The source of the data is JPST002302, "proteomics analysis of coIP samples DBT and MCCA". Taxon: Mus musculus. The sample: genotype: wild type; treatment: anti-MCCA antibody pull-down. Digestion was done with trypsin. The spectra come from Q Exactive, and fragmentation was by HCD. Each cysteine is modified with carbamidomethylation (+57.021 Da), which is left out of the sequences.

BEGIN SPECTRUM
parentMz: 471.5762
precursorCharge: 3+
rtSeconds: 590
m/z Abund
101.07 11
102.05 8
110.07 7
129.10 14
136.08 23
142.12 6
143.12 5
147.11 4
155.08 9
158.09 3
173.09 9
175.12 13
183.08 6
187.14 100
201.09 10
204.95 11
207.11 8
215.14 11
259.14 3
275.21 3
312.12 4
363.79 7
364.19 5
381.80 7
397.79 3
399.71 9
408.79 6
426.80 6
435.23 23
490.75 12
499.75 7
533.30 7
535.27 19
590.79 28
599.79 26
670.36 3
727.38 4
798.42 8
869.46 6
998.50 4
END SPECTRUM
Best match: TLQSNGIIM(ox)YTR
Probability: 85%
Other contenders: another sequence or form 15%
PTMs: oxidation on M9 | Calculated monoisotopic mass: 1411.7130 Da | Precursor error: -4.4 ppm | Protein's organism: Mus musculus
Marked peaks: y1 +R 175.12 | y7 869.46 | y7++ 435.23 | y10++ +QSN 599.79 | b2 +TL 215.14 | y1-NH3 158.09 | y2-NH3 259.14 | y10-H2O++ 590.79 | a2 187.14 | imm(Q) 101.07 | imm(Y) 136.08